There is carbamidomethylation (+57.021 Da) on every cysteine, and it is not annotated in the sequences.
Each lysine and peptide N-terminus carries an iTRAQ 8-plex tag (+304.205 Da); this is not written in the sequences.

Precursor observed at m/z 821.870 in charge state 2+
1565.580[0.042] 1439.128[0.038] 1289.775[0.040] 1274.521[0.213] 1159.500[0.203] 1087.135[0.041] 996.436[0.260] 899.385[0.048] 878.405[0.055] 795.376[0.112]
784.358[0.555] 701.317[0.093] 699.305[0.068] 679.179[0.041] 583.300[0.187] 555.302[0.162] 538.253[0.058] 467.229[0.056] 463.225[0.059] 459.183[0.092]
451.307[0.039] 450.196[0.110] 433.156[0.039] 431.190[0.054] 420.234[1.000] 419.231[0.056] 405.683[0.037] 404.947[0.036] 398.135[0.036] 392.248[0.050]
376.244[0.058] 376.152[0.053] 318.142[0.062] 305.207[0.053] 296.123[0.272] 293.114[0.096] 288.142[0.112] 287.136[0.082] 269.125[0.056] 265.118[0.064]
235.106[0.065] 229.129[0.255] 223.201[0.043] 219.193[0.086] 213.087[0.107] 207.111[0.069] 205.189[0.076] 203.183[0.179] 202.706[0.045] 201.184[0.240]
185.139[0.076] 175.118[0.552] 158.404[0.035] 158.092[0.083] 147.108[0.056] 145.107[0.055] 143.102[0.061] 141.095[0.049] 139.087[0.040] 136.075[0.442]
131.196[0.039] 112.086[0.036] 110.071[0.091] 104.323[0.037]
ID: DYPDM(ox)YAYER
Conf.: 0.99
Not ruled out: none
Elemental formula: C66[13C]7H103N16[15N]O24S | Calculated mass: 1641.7288 Da | Bond coverage: 7 of 9 | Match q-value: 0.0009 | Protein's organism: Phaeodactylum tricornutum | Observed mass: 1641.725 Da | Order not shown by the fragments: P3-D4, Y8-E9
Peak assignments: 420.234 (b1) | 784.358 (y6-CH4SO) | 175.118 (y1) | 136.075 (immonium Y) | 996.436 (y8-CH4SO) | 1159.500 (y9-CH4SO) | 583.300 (b2) | 555.302 (a2) | 795.376 (b4) | 450.196 (y3-NH3) | 701.317 (y5) | 158.092 (y1-NH3) | 287.136 (y2-NH3) | 538.253 (y4) | 467.229 (y3) | 392.248 (a1) | 899.385 (y7-CH4SO) | 112.086 (immonium R-NH3)

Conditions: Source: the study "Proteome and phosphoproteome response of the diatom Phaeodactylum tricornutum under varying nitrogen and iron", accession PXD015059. The biological material was derived from Phaeodactylum tricornutum. Recorded for this sample: material: cells. The protease used was trypsin. Mass spectrometer used: LTQ Orbitrap Velos.